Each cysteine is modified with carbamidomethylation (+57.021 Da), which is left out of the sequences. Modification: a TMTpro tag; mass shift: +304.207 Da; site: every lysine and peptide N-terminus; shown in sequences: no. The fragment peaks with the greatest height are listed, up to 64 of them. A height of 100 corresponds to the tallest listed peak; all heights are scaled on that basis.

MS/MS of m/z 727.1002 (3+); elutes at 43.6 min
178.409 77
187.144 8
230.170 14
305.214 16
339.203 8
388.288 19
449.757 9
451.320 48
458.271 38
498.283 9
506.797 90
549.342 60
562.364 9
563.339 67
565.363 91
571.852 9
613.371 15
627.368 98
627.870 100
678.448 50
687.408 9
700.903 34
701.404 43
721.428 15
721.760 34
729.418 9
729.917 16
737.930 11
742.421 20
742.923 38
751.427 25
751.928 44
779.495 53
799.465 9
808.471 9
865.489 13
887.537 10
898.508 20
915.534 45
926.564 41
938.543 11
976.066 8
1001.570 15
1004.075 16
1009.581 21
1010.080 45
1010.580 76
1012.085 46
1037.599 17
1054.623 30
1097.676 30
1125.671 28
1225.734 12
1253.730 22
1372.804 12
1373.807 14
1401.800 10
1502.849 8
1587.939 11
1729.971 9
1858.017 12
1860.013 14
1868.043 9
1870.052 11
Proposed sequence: TRPAANPIQFTLNK
Chance of being right: 0.99
Modifications: only the fixed ones; Chemical formula: C86[13C]14H165N23[15N]4O26; Calculated mass: 2178.2770 Da; Precursor mass error: +0.8 ppm; Cleavages seen: 9 of 13; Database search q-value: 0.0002; Organism: Homo sapiens; Neutral mass: 2178.279 Da; Residues whose order the peaks leave open: T1-R2, P3-N6
Peak assignments: 305.214 [tag ion], 339.203 [int PIQ], 449.757 [b6-NH3²⁺], 451.320 [y1], 458.271 [b6²⁺], 498.283 [b7-NH3²⁺], 506.797 [b7²⁺], 562.364 [b2], 563.339 [b8²⁺], 565.363 [y2], 627.368 [b9²⁺], 627.870 [b9²⁺ isotope], 678.448 [y3], 700.903 [b10²⁺], 701.404 [b10²⁺ isotope], 721.428 [precursor-NH3³⁺], 721.760 [precursor-NH3³⁺ isotope], 742.421 [b11-H2O²⁺], 751.427 [b11²⁺], 751.928 [b11²⁺ isotope], 779.495 [y4], 887.537 [a6], 898.508 [b6-NH3], 915.534 [b6], 926.564 [y5], 1037.599 [y6-NH3], 1054.623 [y6], 1097.676 [a8], 1125.671 [b8], 1225.734 [a9], 1253.730 [b9]

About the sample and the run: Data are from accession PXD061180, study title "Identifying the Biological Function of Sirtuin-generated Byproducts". The analysed material came from Homo sapiens. The sample: strain: HCT116; material: cell lysate; extract: soluble fraction after 48-58 °C heat gradient; multiplexed treatments: water control, O-acetyl-ADP-ribose, ADP-ribose, nicotinamide, NAD, AMP (1 mM each). Protease used: trypsin. Run on Orbitrap Fusion Lumos, fragmented with HCD.